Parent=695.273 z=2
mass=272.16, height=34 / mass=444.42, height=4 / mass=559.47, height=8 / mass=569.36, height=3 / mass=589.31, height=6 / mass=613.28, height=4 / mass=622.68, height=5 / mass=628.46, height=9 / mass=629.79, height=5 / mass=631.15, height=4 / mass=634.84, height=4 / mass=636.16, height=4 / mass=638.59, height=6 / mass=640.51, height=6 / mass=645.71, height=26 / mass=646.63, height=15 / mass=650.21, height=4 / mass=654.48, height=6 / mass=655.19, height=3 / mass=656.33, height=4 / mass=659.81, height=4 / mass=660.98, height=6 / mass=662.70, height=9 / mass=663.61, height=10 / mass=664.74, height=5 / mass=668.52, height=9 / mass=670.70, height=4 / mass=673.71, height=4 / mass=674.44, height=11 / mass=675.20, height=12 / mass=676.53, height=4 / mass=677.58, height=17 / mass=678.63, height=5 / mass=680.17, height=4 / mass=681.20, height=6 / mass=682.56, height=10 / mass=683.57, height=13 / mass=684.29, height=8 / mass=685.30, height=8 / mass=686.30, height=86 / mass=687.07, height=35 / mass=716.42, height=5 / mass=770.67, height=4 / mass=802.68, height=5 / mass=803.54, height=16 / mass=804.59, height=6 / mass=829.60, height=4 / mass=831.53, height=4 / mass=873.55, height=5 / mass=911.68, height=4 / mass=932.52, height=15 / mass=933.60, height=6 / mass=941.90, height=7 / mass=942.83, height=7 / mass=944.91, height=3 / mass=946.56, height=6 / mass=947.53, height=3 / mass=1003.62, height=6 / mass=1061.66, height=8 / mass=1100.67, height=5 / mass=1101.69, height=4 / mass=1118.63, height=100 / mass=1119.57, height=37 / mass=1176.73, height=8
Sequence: GGVDEEEDDGDPR
Confidence: near certain
PTMs: none
Formula: C53H80N16O28
Theoretical neutral mass: 1388.5328 Da
Explained intensity: 48%
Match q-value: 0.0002
Source protein: OCRE domain-containing protein (SELMODRAFT_438774, D8QZA9)
Location: 50-62
Order not fixed by the main ion series: P12-R13
Peaks accounted for:
b11: 1118.63
precursor-H2O²⁺: 686.30
b11 13C: 1119.57
y7: 803.54
y8: 932.52
y6: 674.44
y9: 1061.66
y5: 559.47
y10: 1176.73
y7 13C: 804.59
y8 13C: 933.60
y11²⁺: 638.59
b9: 946.56
b10: 1003.62
b7: 716.42
b8: 831.53
y4: 444.42
b6-H2O: 569.36
b9 13C: 947.53

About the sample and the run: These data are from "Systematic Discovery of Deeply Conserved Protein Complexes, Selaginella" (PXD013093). Sample from Selaginella moellendorffii. The sample: run type: fraction series; material: green tissue; extract: native protein extract, size exclusion chromatography; fraction: SEC fraction 23. Protease for the digest: trypsin. MS used: Orbitrap Fusion Lumos. Fragment masses are of low resolution, good to about 0.5 m/z.